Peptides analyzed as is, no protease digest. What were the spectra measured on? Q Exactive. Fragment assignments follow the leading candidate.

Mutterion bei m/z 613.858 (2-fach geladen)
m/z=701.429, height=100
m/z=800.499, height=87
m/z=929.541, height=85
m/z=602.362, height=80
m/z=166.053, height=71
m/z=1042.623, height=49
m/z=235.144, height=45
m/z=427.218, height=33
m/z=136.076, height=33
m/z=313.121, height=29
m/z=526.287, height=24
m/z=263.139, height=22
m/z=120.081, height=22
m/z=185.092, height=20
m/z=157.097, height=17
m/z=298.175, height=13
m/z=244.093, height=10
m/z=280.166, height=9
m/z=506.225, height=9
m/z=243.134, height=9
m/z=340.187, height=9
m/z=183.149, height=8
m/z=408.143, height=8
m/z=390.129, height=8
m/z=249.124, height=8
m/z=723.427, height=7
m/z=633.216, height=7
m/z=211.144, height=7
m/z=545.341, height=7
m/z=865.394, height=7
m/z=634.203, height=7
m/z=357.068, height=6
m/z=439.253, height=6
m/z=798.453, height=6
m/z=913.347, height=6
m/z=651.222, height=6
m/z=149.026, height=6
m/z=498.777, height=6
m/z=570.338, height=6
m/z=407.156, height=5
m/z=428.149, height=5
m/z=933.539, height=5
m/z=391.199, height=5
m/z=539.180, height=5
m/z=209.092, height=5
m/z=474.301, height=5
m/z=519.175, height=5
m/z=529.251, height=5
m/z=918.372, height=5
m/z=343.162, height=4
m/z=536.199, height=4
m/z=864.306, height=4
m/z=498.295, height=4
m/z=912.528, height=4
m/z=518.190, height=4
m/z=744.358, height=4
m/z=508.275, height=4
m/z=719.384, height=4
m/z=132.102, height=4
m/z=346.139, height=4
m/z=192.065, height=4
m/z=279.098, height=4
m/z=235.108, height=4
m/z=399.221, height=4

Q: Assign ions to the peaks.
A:
y1: 132.102
y4: 474.301
y5: 545.341
y6: 602.362
y7: 701.429
y8: 800.499
y9: 929.541
y10: 1042.623
y11^2: 570.338
b2: 185.092
b3: 298.175
b4: 427.218
b5: 526.287
b10^2: 498.777
b3-H2O: 280.166
b5-H2O: 508.275
a2: 157.097
a4: 399.221
a5: 498.295
int. PL-CO: 183.149
int. PL: 211.144
int. LE: 243.134
int. PLE: 340.187
int. PLEV: 439.253

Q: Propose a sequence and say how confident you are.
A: SPLEVVGARSVL (prob. 0.99)

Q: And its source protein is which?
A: Microtubule-associated serine/threonine-protein kinase 2 (MAST2, Q6P0Q8), residues 1447 to 1458.

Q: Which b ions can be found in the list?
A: b2, b3, b4, b5 and b10.